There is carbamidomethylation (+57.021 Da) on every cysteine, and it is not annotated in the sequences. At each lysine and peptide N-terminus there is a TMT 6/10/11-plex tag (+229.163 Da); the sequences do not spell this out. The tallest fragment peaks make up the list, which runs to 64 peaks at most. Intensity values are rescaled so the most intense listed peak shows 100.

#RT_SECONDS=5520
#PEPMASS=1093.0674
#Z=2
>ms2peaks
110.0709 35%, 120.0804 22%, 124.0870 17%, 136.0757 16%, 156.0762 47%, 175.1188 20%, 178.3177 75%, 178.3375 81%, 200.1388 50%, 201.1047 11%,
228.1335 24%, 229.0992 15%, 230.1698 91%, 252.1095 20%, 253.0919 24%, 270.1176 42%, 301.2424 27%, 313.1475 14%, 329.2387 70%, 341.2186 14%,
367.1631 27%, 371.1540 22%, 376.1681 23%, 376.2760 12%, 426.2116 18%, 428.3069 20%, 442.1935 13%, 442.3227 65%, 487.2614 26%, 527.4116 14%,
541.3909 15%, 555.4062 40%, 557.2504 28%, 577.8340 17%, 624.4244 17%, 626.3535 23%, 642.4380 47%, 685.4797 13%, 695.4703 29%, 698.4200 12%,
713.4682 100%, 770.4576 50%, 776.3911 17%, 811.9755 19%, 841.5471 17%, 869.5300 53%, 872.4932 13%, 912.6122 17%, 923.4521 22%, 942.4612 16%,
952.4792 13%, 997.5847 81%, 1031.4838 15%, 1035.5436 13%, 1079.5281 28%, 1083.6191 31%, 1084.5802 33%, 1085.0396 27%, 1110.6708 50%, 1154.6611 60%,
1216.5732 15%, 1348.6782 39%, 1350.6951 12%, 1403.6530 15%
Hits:
* VIISAPSADAPMFVMGVNH (prob. 0.99)
PTMs: only the fixed ones
Molecular formula: C95[13C]4H158N23[15N]O27S2
Calculated mass: 2184.1274 Da
Cleavages seen: 11 of 18
From protein: Glyceraldehyde-3-phosphate dehydrogenase (GAPDH, P04406)
Cleavage: one end was not made by the enzyme
Assignments:
156.0762,y1
270.1176,y2
426.2116,y4
557.2504,y5
1031.4838,y9
329.2387,b1
442.3227,b2
555.4062,b3
642.4380,b4
713.4682,b5
1083.6191,b9
1154.6611,b10
252.1095,y2-H2O
253.0919,y2-NH3
624.4244,b4-H2O
695.4703,b5-H2O
301.2424,a1
527.4116,a3
685.4797,a5
371.1540,PSAD internal
376.1681,PMF internal
442.1935,PSADA internal
110.0709,H immonium
120.0804,F immonium
230.1698,tag ion

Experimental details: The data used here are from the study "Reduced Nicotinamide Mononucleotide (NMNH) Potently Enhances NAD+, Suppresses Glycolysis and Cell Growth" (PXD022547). Taxon: Homo sapiens. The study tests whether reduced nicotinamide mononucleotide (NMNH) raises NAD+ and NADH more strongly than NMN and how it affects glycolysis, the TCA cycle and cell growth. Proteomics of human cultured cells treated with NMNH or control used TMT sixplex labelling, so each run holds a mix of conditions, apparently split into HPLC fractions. Experimental condition: material: cultured cells. Proteolysis was carried out with trypsin. Instrument: Orbitrap Fusion Lumos (fragmentation by HCD).